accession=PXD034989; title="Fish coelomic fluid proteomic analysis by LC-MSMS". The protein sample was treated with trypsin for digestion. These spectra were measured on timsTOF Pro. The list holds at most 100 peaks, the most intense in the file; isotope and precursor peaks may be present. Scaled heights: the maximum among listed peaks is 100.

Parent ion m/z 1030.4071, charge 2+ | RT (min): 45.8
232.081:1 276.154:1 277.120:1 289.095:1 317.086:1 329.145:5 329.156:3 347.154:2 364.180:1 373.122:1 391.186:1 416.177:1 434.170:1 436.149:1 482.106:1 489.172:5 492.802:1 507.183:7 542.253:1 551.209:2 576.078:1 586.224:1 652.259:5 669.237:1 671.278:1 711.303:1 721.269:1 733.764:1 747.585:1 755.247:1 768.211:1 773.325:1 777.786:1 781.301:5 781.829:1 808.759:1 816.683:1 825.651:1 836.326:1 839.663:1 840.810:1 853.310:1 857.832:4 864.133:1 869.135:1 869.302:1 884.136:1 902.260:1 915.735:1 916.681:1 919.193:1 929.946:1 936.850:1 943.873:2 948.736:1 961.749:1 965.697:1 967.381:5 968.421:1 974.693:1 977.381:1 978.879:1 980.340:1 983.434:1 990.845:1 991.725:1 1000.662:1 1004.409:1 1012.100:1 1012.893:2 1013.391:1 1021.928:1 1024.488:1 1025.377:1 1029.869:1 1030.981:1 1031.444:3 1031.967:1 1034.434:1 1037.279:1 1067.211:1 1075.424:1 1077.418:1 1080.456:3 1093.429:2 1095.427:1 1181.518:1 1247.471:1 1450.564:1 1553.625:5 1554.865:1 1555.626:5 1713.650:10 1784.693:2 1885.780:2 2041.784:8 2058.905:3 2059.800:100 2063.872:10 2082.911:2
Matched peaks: 276.154 is y2 +EK, 391.186 is y3 +D, 551.209 is y4 +C(cam), 652.259 is y5 +T, 781.301 is y6 +E, 967.381 is y7 +W, 1080.456 is y8 +L, 1181.518 is y9 +T, 671.278 is y10²⁺ +C(cam), 1553.625 is y12 +PD, 1713.650 is y13 +C(cam), 1784.693 is y14 +A, 347.154 is b4, 507.183 is b5 +C(cam), 980.340 is b9, 1093.429 is b10 +L, 329.145 is b4-H2O, 489.172 is b5-H2O, 586.224 is b6-H2O, 1075.424 is b10-H2O, 2059.800 is p, 773.325 is internal PDC(cam)TLW
Ranking:
  SSTAC(cam)PDC(cam)TLWETC(cam)DEK | confident
Molecular formula: C82H126N22O34S3 | Precursor mass error: +1.3 ppm | Intensity explained: 64% | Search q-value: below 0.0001